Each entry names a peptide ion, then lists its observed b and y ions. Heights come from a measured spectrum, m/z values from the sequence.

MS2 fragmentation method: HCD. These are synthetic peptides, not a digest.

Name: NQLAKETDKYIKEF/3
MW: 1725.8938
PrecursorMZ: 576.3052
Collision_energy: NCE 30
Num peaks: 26
166.086 22 y1
243.109 70 b2
295.129 7 y2
356.193 20 b3
414.237 14 y6^2
423.224 26 y3
427.230 3 b4
471.750 4 y7^2
522.274 10 y8^2
536.308 15 y4
586.795 7 y9^2
650.843 16 y10^2
652.846 5 b11^2
684.367 8 b6
686.361 62 y11^2
699.371 21 y5
716.893 8 b12^2
742.903 100 y12^2
781.415 5 b13^2
806.933 9 y13^2
827.466 6 y6
900.442 10 b8
942.493 4 y7
1028.537 4 b9
1043.541 6 y8
1172.583 7 y9

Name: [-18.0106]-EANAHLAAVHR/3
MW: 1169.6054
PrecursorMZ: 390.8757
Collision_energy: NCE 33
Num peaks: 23
156.593 25 y2^2
175.119 70 y1
183.076 20 b2
206.127 14 y3^2
241.645 7 y4^2
277.164 3 y5^2
297.119 27 b3
312.178 100 y2
333.706 3 y6^2
368.156 4 b4
402.235 25 y7^2
411.246 48 y3
437.754 6 y8^2
482.283 60 y4
494.775 4 y9^2
505.215 58 b5
530.294 1 y10^2
553.320 81 y5
618.299 28 b6
666.405 52 y6
689.337 21 b7
760.374 8 b8
803.464 4 y7

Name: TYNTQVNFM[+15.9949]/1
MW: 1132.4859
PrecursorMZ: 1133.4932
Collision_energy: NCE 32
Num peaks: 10
166.053 41 y1
265.118 64 b2
313.122 100 y2
379.161 63 b3
427.165 23 y3
480.209 44 b4
526.233 22 y4
608.267 27 b5
707.336 15 b6
968.447 73 b8

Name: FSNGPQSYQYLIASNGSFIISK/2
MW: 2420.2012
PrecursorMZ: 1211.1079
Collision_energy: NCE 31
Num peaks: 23
147.113 10 y1
234.145 47 y2
347.229 49 y3
406.172 15 b4
460.313 24 y4
607.381 17 y5
631.283 9 b6
694.413 10 y6
718.315 7 b7
751.435 23 y7
865.478 21 y8
952.510 59 y9
1008.525 6 y18^2
1009.437 7 b9
1023.547 100 y10
1136.631 68 y11
1172.501 6 b10
1249.715 39 y12
1398.669 7 b12
1412.778 46 y13
1540.837 26 y14
1703.900 13 y15
1790.932 14 y16

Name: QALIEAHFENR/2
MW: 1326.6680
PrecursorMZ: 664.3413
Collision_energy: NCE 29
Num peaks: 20
175.119 18 y1
200.103 41 b2
289.162 32 y2
313.187 73 b3
387.188 9 y6^2
418.204 14 y3
426.271 9 b4
451.709 14 y7^2
508.251 23 y8^2
564.793 41 y9^2
565.273 50 y4
600.312 18 y10^2
626.351 9 b6
702.332 55 y5
773.369 59 y6
902.411 100 y7
910.478 5 b8
1015.496 68 y8
1039.521 5 b9
1128.580 41 y9

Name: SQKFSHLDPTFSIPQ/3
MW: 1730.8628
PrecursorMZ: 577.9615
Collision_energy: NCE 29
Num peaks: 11
147.076 14 y1
216.098 5 b2
244.129 100 y2
472.235 3 b8^2
571.285 3 b10^2
644.820 4 b11^2
688.336 11 b12^2
744.878 3 b13^2
828.436 2 b7
943.463 6 b8
1375.664 1 b12

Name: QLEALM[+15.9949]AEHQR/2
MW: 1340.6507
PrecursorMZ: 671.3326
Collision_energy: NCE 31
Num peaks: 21
175.119 66 y1
242.150 84 b2
303.178 40 y2
371.193 30 b3
394.179 13 y6^2
440.236 63 y3
442.230 17 b4
450.721 21 y7^2
486.240 36 y8^2
550.761 32 y9^2
569.279 41 y4
607.303 29 y10^2
640.316 100 y5
702.349 26 b6
787.352 91 y6
900.436 53 y7
902.429 7 b8
971.473 64 y8
1039.488 9 b9
1100.515 86 y9
1213.599 9 y10

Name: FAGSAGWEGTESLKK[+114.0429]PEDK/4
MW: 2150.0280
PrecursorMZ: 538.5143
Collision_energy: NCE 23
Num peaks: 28
147.113 2 y1
219.113 12 b2
262.140 2 y2
276.134 1 b3
363.166 2 b4
429.738 1 y6^2
430.230 3 y10^3
434.203 3 b5
449.237 7 y11^3
488.235 2 y4
491.225 10 b6
529.796 7 y8^2
554.277 6 y13^3
594.317 8 y9^2
596.964 4 y15^3
625.974 1 y16^3
644.841 11 y10^2
644.981 16 y17^3
668.660 6 y18^3
668.981 7 b18^3
673.352 100 y11^2
677.304 14 b7
730.373 1 y5
737.873 47 y12^2
806.347 1 b8
830.912 4 y13^2
859.423 7 y14^2
894.942 5 y15^2

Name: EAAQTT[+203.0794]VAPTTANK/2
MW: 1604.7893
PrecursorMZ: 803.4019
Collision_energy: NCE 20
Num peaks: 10
261.156 2 y2
332.193 1 y3
400.183 5 b4
433.241 1 y4
501.230 3 b5
631.341 17 y6
702.378 100 y7
801.446 8 y8
1105.573 1 y9
1206.621 2 y10

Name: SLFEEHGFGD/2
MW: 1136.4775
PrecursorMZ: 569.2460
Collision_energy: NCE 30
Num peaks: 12
134.045 10 y1
191.066 13 y2
201.123 39 b2
348.192 2 b3
469.188 19 y8^2
525.730 2 y9^2
532.215 18 y5
661.258 12 y6
790.300 29 y7
800.357 3 b7
937.369 100 y8
947.426 6 b8

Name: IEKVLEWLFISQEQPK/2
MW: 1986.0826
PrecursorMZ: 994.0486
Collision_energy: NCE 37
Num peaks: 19
147.113 13 y1
243.134 32 b2
244.166 76 y2
371.229 23 b3
372.224 7 y3
470.297 100 b4
501.267 23 y4
583.381 16 b5
629.325 7 y5
712.424 8 b6
716.357 63 y6
829.441 21 y7
898.503 8 b7
976.510 48 y8
1011.587 5 b8
1089.594 35 y9
1275.673 27 y10
1404.716 21 y11
1517.800 23 y12

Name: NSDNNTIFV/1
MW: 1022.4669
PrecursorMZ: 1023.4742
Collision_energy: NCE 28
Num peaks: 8
202.082 19 b2
265.155 10 y2
317.109 14 b3
431.152 41 b4
545.195 48 b5
646.243 100 b6
759.327 44 b7
906.395 14 b8